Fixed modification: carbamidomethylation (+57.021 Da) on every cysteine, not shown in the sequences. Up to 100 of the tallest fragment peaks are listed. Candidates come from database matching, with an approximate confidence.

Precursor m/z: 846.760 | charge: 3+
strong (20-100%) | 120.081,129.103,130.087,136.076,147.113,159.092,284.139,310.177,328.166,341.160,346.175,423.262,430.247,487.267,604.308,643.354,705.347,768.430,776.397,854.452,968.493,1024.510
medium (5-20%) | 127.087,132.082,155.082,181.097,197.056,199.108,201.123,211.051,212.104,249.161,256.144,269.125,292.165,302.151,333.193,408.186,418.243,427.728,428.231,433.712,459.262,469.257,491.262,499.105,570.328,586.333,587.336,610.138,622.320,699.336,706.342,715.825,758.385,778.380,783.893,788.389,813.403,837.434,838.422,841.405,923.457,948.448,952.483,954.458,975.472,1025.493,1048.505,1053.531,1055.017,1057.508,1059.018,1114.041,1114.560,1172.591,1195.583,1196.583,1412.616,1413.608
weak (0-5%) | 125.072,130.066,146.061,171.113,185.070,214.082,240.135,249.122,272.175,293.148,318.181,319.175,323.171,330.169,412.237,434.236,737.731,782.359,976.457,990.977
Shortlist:
- (carb)-LRNNYAPPRGDLCNPNGVGPWK | probable, 90%
Mods: carbamylation on the N-terminus; Bond coverage: 8 of 21; Protein: Phenylethanolamine N-methyltransferase (PNMT, P11086); Organism: Homo sapiens; Stretches of unproven order: L1-C13, P15-N16
Fragment annotation: 147.113 (y1), 333.193 (y2), 430.247 (y3), 487.267 (y4), 586.333 (y5), 643.354 (y6), 854.452 (y8), 427.728 (y8++), 968.493 (y9), 948.448 (b16++), 1055.017 (b19++), 1196.583 (b21++), 130.087 (y1-NH3), 412.237 (y3-H2O), 469.257 (y4-H2O), 837.434 (y8-NH3), 990.977 (y18-NH3++), 129.103 (a1), 269.125 (int(PNG)), 341.160 (int(GPW)), 136.076 (imm. Y), 159.092 (imm. W)

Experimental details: The sample analysed here came from Homo sapiens. The spectra were recorded with HCD fragmentation.